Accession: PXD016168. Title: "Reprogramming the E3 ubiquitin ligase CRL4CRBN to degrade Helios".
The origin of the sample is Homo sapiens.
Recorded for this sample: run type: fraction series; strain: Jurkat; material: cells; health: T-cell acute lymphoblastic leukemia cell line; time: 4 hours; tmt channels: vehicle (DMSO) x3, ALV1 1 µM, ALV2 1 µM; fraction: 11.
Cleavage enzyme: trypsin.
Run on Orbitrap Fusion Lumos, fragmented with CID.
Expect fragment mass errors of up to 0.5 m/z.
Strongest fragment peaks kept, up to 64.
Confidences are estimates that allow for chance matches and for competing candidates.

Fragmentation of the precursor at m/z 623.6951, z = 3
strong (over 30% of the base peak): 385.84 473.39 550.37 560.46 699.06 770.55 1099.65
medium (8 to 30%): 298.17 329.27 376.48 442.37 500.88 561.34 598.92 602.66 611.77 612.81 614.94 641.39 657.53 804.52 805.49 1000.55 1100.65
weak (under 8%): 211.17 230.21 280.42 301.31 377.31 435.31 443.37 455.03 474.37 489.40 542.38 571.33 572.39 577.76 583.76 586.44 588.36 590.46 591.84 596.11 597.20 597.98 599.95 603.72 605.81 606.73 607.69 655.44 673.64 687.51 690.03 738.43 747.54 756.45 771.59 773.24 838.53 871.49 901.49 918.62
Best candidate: SPQQTVPYVVPLSPK(tmt) [0.99]
Modified residues: a TMT 6/10/11-plex tag on K15
Chemical formula: C84[13C]4H142N19[15N]O24
Monoisotopic mass: 1868.0610 Da
Bond coverage: 9 of 14
Measured neutral mass: 1868.063 Da
Stretches of unproven order: S1-V6
Interpreted peaks:
* 385.84 = y5++
* 1099.65 = b10
* 473.39 = y2
* 770.55 = y5
* 699.06 = b13++
* 560.46 = y3
* 550.37 = b10++
* 500.88 = b9++
* 376.48 = y1
* 1000.55 = b9
* 614.94 = y9++
* 641.39 = b6
* 1100.65 = b10 isotope
* 561.34 = y3 isotope
* 598.92 = b11++
* 442.37 = b8-H2O++
* 435.31 = y6++
* 673.64 = y4
* 474.37 = y2 isotope
* 771.59 = y5 isotope
* 901.49 = b8
* 738.43 = b7
* 377.31 = y1 isotope
* 747.54 = b14++